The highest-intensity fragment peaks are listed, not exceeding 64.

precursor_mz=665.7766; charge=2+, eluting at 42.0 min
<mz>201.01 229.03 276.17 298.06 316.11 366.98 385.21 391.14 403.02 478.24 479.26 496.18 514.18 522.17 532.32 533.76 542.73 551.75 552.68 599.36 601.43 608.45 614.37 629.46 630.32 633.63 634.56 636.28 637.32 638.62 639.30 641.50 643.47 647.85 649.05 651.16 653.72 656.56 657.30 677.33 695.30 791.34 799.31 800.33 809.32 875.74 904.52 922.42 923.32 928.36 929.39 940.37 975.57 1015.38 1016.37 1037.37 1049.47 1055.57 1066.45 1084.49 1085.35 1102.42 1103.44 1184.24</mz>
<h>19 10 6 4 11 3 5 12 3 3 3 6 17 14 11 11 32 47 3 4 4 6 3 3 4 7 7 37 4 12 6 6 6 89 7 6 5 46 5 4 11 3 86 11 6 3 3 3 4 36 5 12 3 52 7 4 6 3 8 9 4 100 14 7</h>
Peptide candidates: {"DLSSEYNMDEK": "almost certain"}
PTMs: none; Explained intensity: 73%; Bond coverage: 9 of 10; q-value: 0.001; Precursor neutral mass: 1329.539 Da; Residues whose order the peaks leave open: E10-K11
Fragment ions: 201.01 a2, 229.03 b2, 276.17 y2, 298.06 b3-18, 316.11 b3, 385.21 b4-18, 391.14 y3, 403.02 b4, 514.18 b5-18, 522.17 y4, 532.32 b5, 542.73 y9-18^2+, 551.75 y9^2+, 608.45 y10^2+, 636.28 y5, 637.32 y5 isotope, 656.56 precursor-18^2+, 677.33 b6-18, 695.30 b6, 791.34 b7-18, 799.31 y6, 800.33 y6 isotope, 809.32 b7, 922.42 b8-18, 923.32 b8-17, 928.36 y7, 929.39 y7 isotope, 940.37 b8, 1015.38 y8, 1016.37 y8 isotope, 1037.37 b9-18, 1084.49 y9-18, 1102.42 y9, 1103.44 y9 isotope

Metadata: Cleavage enzyme: trypsin. Instrument: LTQ Orbitrap Velos; fragmentation: CID. The fragment scans are low resolution (about ±0.5 m/z).